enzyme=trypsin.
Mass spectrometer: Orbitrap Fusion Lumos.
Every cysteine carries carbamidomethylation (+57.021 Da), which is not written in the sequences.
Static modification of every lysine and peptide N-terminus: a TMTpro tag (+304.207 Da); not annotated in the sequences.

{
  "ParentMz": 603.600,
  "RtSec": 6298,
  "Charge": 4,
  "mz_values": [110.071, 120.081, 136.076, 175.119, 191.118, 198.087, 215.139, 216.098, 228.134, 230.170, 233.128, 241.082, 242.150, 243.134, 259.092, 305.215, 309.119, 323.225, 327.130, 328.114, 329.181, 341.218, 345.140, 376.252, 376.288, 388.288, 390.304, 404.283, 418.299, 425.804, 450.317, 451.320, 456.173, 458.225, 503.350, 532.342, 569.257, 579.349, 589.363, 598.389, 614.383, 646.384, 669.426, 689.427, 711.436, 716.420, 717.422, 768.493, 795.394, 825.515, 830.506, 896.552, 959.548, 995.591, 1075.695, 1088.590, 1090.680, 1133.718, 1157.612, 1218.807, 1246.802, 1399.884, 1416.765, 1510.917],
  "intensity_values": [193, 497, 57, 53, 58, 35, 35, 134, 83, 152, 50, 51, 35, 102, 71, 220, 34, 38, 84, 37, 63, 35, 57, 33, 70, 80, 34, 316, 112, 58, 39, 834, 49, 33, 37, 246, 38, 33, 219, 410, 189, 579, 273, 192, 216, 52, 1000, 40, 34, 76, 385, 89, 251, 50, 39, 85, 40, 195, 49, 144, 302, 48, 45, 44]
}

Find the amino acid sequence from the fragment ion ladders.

The precursor is at m/z 603.600, its charge is 4+, and its neutral mass is 2410.371 Da.

Beginning at water plus a proton (19.018), read the y ions from the C-terminus:
y1 451.320: +432.302 = K(+304.21)
y2 598.389: +147.069 = F
y3 669.426: +71.037 = A
y4 768.493: +99.067 = V
y5 825.515: +57.022 = G
y6 896.552: +71.037 = A
The whole peptide (MH+) lies 1514.83 above the last y ion, matching a gap of unknown composition

From a start of one proton (1.007), the b ions read from the N-terminal end:
b1 404.283: +403.276 = V with the terminal +304.21
b2 532.342: +128.059 = Q
b3 589.363: +57.021 = G
b4 646.384: +57.021 = G
b5 717.422: +71.038 = A
b6 830.506: +113.084 = L/I
b7 959.548: +129.042 = E
b8 1088.590: +129.042 = E
b 1416.765: +328.175 = a gap of unknown composition

Joining the ladders at b 1416.765 and y 896.552: 99.07 = V

From these steps alone: VQGGALEE<gap 328.175>VAGVAFK. Mass does not tell L from I, so L stands for either.

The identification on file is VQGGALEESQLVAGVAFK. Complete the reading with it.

- SQL: calculated 328.175, observed 328.175
Whole peptide: calculated 2410.372 Da, measured 2410.371.

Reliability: very strong
Peak labels: F immonium = 120.081, int(SQ-H2O) = 198.087, int(LE-CO) = 215.139, int(SQ) = 216.098, int(VAG) = 228.134, int(EE-H2O) = 241.082, int(QL) = 242.150, int(LE) = 243.134, int(EE) = 259.092, tag ion = 305.215, int(ESQ-H2O) = 327.130, int(SQL) = 329.181, int(QLV) = 341.218, int(ESQ) = 345.140, a_1 = 376.288, b_1 = 404.283, y_1 = 451.320, int(ESQL) = 458.225, b_2 = 532.342, b_3 = 589.363, y_2 = 598.389, b_4 = 646.384, y_3 = 669.426, a_5 = 689.427, b_5 = 717.422, y_4 = 768.493, y_5 = 825.515, b_6 = 830.506, y_6 = 896.552, b_7 = 959.548, b_8 = 1088.590, b_9-H2O = 1157.612, b_11 = 1416.765